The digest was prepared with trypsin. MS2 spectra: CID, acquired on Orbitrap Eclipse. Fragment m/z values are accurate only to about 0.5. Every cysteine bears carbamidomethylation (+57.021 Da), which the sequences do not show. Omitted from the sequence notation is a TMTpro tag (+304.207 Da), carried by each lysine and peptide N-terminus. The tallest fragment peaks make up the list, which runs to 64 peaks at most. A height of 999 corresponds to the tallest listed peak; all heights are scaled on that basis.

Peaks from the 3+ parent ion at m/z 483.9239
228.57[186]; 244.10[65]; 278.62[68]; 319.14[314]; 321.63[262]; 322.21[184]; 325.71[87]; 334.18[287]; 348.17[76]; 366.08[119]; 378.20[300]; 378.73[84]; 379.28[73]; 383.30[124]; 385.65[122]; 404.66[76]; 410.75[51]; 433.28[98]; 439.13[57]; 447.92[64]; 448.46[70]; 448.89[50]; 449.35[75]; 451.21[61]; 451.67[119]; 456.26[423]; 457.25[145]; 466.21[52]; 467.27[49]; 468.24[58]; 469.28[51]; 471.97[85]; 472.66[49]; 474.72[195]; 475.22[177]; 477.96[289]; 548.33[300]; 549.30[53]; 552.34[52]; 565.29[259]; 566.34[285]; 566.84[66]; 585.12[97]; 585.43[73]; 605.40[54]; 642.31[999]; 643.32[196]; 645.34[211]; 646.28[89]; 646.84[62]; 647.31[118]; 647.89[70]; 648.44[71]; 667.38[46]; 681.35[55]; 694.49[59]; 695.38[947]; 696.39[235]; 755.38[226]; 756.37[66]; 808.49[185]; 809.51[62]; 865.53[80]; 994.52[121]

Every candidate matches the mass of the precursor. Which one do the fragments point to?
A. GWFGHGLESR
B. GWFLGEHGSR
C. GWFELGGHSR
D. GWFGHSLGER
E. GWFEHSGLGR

B; GWFLGEHGSR. b and y ions matched in the spectrum: 5 for A, 15 for B, 8 for C, 6 for D and 5 for E.

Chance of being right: 99%
Fragment matches: y6 642.31 | b3 695.38 | y4 456.26 | y3 319.14 | b2 548.33 | y7++ 378.20 | precursor-H2O+++ 477.96 | a1 334.18 | b7++ 566.34 | y6++ 321.63 | b3 iso1 696.39 | y7 755.38 | y6 iso1 643.32 | y4++ 228.57 | b4 808.49 | y4 iso1 457.25 | b6 994.52 | y8++ 451.67 | b5++ 433.28 | b5 865.53 | y5 585.43 | y7 iso1 756.37 | y2-H2O 244.10 | b4 iso1 809.51 | b2 iso1 549.30 | a3 667.38